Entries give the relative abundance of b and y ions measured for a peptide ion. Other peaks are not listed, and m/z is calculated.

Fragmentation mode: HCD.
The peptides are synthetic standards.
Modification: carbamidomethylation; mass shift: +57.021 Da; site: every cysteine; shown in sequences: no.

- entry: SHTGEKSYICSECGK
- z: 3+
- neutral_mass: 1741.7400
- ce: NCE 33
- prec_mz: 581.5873
# Peak m/z,abundance [%],annotation
147.113,12,y1
204.134,17,y2
225.098,100,b2
326.146,12,b3
364.165,41,y3
370.639,4,y6^2+
383.167,3,b4
427.181,4,y7^2+
445.704,4,b8^2+
493.208,13,y4
512.210,11,b5
580.240,35,y5
582.261,26,b10^2+
616.276,6,y10^2+
640.305,7,b6
709.308,16,y12^2+
727.337,5,b7
740.270,89,y6
759.832,36,y13^2+
853.354,32,y7
890.400,5,b8
1016.418,16,y8
1103.450,24,y9
1231.545,3,y10

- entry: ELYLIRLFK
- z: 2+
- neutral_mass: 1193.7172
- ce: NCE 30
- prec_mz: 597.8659
# Peak m/z,abundance [%],annotation
147.113,25,y1
243.134,30,b2
294.181,12,y2
395.271,8,y6^2+
406.197,17,b3
407.265,3,y3
476.803,46,y7^2+
519.281,5,b4
533.345,19,y8^2+
563.366,32,y4
676.450,52,y5
788.466,7,b6
789.535,57,y6
901.551,11,b7
952.598,100,y7
1048.619,16,b8
1065.682,2,y8

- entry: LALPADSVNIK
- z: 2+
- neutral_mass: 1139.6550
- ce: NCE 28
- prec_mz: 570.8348
# Peak m/z,abundance [%],annotation
147.113,2,y1
185.128,41,b2
260.197,1,y2
298.213,12,b3
374.240,3,y3
422.232,84,y8^2+
478.774,35,y9^2+
560.340,3,y5
675.367,6,y6
746.404,8,y7
843.457,100,y8
956.541,7,y9
1027.578,4,y10

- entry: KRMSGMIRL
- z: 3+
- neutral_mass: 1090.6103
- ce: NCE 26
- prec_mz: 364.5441
# Peak m/z,abundance [%],annotation
132.102,10,y1
201.147,4,y3^2+
252.142,2,b4^2+
266.667,6,y4^2+
285.203,2,b2
288.203,37,y2
401.287,100,y3
416.244,6,b3
482.265,54,y8^2+
532.328,35,y4
560.297,4,b5
589.349,32,y5
676.381,19,y6
691.338,3,b6
807.422,4,y7

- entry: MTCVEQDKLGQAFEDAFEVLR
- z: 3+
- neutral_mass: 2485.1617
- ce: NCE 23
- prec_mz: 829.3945
# Peak m/z,abundance [%],annotation
175.119,11,y1
233.095,33,b2
288.203,12,y2
387.271,14,y3
393.126,38,b3
489.748,2,y8^2+
492.194,28,b4
496.712,2,b8^2+
516.314,24,y4
553.254,4,b9^2+
563.282,13,y9^2+
581.765,2,b10^2+
598.801,5,y10^2+
621.237,18,b5
645.794,22,b11^2+
662.830,6,y11^2+
663.382,40,y5
681.313,40,b12^2+
691.341,5,y12^2+
734.420,31,y6
747.883,5,y13^2+
749.296,9,b6
754.847,17,b13^2+
811.930,14,y14^2+
819.369,13,b14^2+
849.446,71,y7
864.323,9,b7
869.444,26,y15^2+
876.882,13,b15^2+
912.401,9,b16^2+
933.473,34,y16^2+
978.489,76,y8
985.935,3,b17^2+
992.418,6,b8
997.995,100,y17^2+
1047.529,56,y18^2+
1050.456,2,b18^2+
1099.990,1,b19^2+
1105.502,11,b9
1125.557,61,y9
1127.544,67,y19^2+
1156.532,2,b20^2+
1162.523,7,b10
1178.068,15,y20^2+
1196.595,33,y10
1290.582,7,b11
1324.653,4,y11
1361.619,8,b12
1381.675,9,y12
1494.759,3,y13
1508.687,1,b13

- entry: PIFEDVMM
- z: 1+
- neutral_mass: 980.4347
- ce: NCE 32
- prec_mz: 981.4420
# Peak m/z,abundance [%],annotation
211.144,56,b2
281.099,5,y2
358.213,29,b3
487.255,32,b4
602.282,100,b5
701.350,22,b6
832.391,3,b7

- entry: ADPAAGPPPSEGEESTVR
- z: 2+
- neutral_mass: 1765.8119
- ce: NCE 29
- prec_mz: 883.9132
# Peak m/z,abundance [%],annotation
175.119,2,y1
284.124,8,b3
355.161,11,b4
426.198,20,b5
462.267,4,y4
483.220,23,b6
545.754,6,y10^2+
580.273,5,b7
591.310,2,y5
594.281,31,y11^2+
642.807,100,y12^2+
671.318,16,y13^2+
706.836,5,y14^2+
777.374,8,y7
790.881,54,y16^2+
906.416,2,y8
993.448,3,y9
1090.501,20,y10
1187.554,38,y11
1284.607,51,y12
1341.628,51,y13
1412.665,15,y14
1483.702,3,y15

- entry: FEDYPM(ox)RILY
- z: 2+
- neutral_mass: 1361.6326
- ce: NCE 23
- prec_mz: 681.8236
# Peak m/z,abundance [%],annotation
182.081,15,y1
277.118,42,b2
295.165,27,y2
392.145,53,b3
404.723,9,y6^2+
408.249,1,y3
478.203,10,b7^2+
486.255,5,y7^2+
534.745,60,b8^2+
543.768,2,y8^2+
555.209,21,b4
564.350,7,y4
591.287,90,b9^2+
608.289,2,y9^2+
652.261,2,b5
711.386,4,y5
799.297,3,b6
808.439,100,y6
955.398,6,b7
971.502,17,y7
1068.482,33,b8
1086.529,42,y8
1181.566,14,b9
1215.571,3,y9

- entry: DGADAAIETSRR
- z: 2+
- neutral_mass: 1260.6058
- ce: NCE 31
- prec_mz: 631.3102
# Peak m/z,abundance [%],annotation
175.119,20,y1
452.254,60,y8^2+
573.797,100,y11^2+
614.278,7,b7

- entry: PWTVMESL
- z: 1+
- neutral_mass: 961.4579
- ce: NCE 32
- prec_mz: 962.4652
# Peak m/z,abundance [%],annotation
132.102,3,y1
219.134,5,y2
284.139,80,b2
348.177,4,y3
385.187,100,b3
479.217,5,y4
484.255,39,b4
615.296,13,b5
679.333,2,y6
744.339,9,b6
831.371,3,b7

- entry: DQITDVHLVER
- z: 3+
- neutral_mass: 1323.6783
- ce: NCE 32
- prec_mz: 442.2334
# Peak m/z,abundance [%],annotation
175.119,26,y1
244.093,67,b2
304.162,13,y2
327.190,90,y5^2+
357.177,2,b3
376.724,59,y6^2+
403.230,50,y3
434.238,32,y7^2+
484.762,98,y8^2+
516.314,100,y4
541.304,22,y9^2+
653.373,71,y5
752.441,20,y6
867.468,30,y7
968.516,18,y8

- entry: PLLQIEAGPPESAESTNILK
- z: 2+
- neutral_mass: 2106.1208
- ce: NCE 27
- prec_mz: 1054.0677
# Peak m/z,abundance [%],annotation
147.113,2,y1
211.144,20,b2
260.197,9,y2
324.228,19,b3
452.287,55,b4
487.324,2,y4
565.371,34,b5
588.372,2,y5
643.335,7,y12^2+
675.404,10,y6
694.413,30,b6
765.451,34,b7
804.446,11,y7
822.472,31,b8
875.483,2,y8
892.457,2,y17^2+
948.999,5,y18^2+
962.515,8,y9
1145.620,2,b11
1188.611,10,y11
1232.652,2,b12
1285.663,100,y12
1342.685,82,y13
1413.722,46,y14
1432.732,2,b14
1542.765,51,y15
1655.849,22,y16
1783.907,5,y17
1896.991,2,y18

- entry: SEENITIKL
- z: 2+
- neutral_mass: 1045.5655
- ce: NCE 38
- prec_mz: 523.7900
# Peak m/z,abundance [%],annotation
132.102,13,y1
217.082,72,b2
260.197,100,y2
346.124,11,b3
373.281,17,y3
460.167,9,b4
474.329,26,y4
573.251,4,b5
587.413,7,y5
701.456,11,y6
830.498,15,y7
959.541,1,y8

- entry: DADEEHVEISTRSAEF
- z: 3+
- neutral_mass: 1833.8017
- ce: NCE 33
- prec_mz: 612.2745
# Peak m/z,abundance [%],annotation
166.086,100,y1
187.071,81,b2
295.129,3,y2
302.098,17,b3
431.141,3,b4
463.180,2,b8^2+
560.183,2,b5
609.299,8,y5
638.320,35,y11^2+
691.813,3,b12^2+
697.242,14,b6
702.841,9,y12^2+
710.347,21,y6
735.329,5,b13^2+
767.363,9,y13^2+
770.847,7,b14^2+
796.311,9,b7
797.379,66,y7
824.876,62,y14^2+
835.369,16,b15^2+
860.395,5,y15^2+
910.463,27,y8
925.353,14,b8
1038.438,2,b9
1039.505,46,y9
1138.574,25,y10
1275.633,2,y11